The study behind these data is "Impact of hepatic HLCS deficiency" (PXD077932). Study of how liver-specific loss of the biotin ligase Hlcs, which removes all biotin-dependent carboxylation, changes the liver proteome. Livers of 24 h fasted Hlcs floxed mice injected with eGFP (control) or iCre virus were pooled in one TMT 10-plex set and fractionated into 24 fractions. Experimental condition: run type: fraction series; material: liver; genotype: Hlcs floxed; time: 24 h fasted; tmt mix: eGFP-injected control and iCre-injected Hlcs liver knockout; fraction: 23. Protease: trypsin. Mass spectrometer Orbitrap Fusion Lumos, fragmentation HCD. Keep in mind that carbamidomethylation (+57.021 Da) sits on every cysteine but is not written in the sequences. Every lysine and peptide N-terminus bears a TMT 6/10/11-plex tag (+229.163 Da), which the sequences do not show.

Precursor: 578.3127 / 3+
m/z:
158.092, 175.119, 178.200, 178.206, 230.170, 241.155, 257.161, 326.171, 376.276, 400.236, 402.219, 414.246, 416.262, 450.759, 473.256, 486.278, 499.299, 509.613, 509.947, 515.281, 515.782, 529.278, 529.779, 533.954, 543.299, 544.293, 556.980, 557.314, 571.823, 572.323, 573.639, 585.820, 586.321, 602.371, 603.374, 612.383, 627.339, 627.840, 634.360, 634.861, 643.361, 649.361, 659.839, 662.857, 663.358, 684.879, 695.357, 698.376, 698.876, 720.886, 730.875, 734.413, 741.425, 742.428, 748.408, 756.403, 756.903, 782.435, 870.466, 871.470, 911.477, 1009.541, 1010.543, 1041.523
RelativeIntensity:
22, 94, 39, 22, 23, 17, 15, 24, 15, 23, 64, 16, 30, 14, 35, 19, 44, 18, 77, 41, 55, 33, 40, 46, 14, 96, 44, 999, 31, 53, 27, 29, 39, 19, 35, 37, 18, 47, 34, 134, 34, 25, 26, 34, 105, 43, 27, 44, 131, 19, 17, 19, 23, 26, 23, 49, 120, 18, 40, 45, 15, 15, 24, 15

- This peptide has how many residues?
  The peptide is 14 residues long.

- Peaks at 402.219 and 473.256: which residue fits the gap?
  Peak-to-peak difference 71.037; matches alanine (A), residue mass 71.037.

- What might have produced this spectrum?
  GDAAVREELM[+15.9949]AAVR - 99%

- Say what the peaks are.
  175.119 = y1 +R | 416.262 = y4 +AAV | 402.219 = b2 +GD | 473.256 = b3 +A | 544.293 = b4 +A | 643.361 = b5 +V | 400.236 = b6(2+) +R | 529.278 = b8(2+) +EE | 585.820 = b9(2+) +L | 158.092 = y1-NH3 | 257.161 = y2-NH3 | 499.299 = y5-CH4SO | 612.383 = y6-CH4SO | 741.425 = y7-CH4SO | 870.466 = y8-CH4SO | 586.321 = y10-H2O(2+) | 782.435 = b6-NH3 | 911.477 = b7-NH3 | 556.980 = prec-CH4SO(3+) | 230.170 = whole tag | 529.779 = b8(2+) isotope

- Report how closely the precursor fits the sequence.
  Computed m/z 578.3120, giving +1.3 ppm error.